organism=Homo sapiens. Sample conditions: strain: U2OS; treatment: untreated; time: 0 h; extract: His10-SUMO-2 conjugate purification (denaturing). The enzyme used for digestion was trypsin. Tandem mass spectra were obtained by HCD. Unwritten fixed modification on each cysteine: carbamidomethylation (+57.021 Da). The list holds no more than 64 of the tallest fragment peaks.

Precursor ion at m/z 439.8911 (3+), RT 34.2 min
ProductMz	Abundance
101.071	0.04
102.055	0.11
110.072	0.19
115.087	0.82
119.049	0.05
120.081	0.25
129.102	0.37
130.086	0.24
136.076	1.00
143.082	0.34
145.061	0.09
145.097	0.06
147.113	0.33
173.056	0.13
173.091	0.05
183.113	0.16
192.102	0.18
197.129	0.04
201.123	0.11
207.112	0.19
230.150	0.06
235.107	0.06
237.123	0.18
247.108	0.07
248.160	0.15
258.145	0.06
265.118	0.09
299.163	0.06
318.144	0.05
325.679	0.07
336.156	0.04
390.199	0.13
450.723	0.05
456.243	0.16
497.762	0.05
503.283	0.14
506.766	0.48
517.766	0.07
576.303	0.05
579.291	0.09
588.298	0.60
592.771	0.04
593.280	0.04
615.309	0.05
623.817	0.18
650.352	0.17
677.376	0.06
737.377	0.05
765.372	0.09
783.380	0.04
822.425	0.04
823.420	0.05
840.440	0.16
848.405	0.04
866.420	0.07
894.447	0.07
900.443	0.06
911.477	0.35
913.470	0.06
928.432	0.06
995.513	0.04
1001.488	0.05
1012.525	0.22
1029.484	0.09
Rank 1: AAYTAYRCLTK
Match probability: 0.99
Mass error: -2.5 ppm
Bonds covered: 8 of 10
Source protein: One cut domain family member 2 (ONECUT2, O95948)
Protein positions: 3-13
Taxon: Homo sapiens
Stretches of unproven order: R7-L9
Fragment assignments: 147.113 [y1] | 248.160 [y2] | 677.376 [y5] | 840.440 [y6] | 911.477 [y7] | 456.243 [y7++] | 1012.525 [y8] | 506.766 [y8++] | 588.298 [y9++] | 623.817 [y10++] | 143.082 [b2] | 129.102 [y1-H2O] | 130.086 [y1-NH3] | 230.150 [y2-H2O] | 822.425 [y6-H2O] | 823.420 [y6-NH3] | 894.447 [y7-NH3] | 497.762 [y8-H2O++] | 579.291 [y9-H2O++] | 615.309 [y10-NH3++] | 390.199 [b7-H2O++] | 115.087 [a2] | 145.097 [TA-CO internal] | 173.091 [TA internal] | 207.112 [AY-CO internal] | 235.107 [AY internal] | 237.123 [YT-CO internal] | 247.108 [YT-H2O internal] | 265.118 [YT internal] | 318.144 [AYT-H2O internal] | 336.156 [AYT internal] | 136.076 [Imm-Y]